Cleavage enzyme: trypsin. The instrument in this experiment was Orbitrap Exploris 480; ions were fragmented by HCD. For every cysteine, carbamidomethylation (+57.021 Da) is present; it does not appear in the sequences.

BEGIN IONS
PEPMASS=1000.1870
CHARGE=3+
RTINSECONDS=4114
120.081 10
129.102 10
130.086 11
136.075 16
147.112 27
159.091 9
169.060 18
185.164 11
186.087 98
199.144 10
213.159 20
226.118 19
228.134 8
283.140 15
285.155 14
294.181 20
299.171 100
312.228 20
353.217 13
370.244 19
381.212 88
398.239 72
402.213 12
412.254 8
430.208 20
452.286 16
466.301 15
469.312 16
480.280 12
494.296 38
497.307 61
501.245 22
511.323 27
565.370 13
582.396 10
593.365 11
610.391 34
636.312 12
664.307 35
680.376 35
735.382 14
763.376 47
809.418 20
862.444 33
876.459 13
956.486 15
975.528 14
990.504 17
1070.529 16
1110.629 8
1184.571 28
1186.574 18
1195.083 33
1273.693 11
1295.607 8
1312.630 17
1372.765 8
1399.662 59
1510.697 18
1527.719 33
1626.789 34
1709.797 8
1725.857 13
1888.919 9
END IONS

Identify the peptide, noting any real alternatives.
GQLVVIPQGFAYVVQSQNNFEWISFK, high

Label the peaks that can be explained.
Imm-F 120.081
y1-H2O 129.102
y1-NH3 130.086
Imm-Y 136.075
y1 147.112
Imm-W 159.091
b2-NH3 169.060
int(LV-CO) 185.164
b2 186.087
int(VV) 199.144
int(LV) 213.159
int(PQ) 226.118
int(VQ) 228.134
int(PQG) 283.140
y2 294.181
b3 299.171
int(LVV) 312.228
a4 370.244
y3 381.212
b4 398.239
int(PQGF) 430.208
a5 469.312
b5-NH3 480.280
y4 494.296
b5 497.307
int(PQGFA) 501.245
a6 582.396
b6-NH3 593.365
b6 610.391
int(PQGFAY) 664.307
y5 680.376
y6 809.418
y7 956.486
y8 1070.529
b11 1110.629
y9 1184.571
y20-NH3²⁺ 1186.574
y20²⁺ 1195.083
b12 1273.693
y10-NH3 1295.607
y10 1312.630
b13 1372.765
y11 1399.662
y12-NH3 1510.697
y12 1527.719
y13 1626.789
y14 1725.857
y15 1888.919

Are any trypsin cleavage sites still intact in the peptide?
Count: 0.

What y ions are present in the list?
y1, y2, y3, y4, y5, y6, y7, y8, y9, y10, y11, y12, y13, y14, y15 and y20.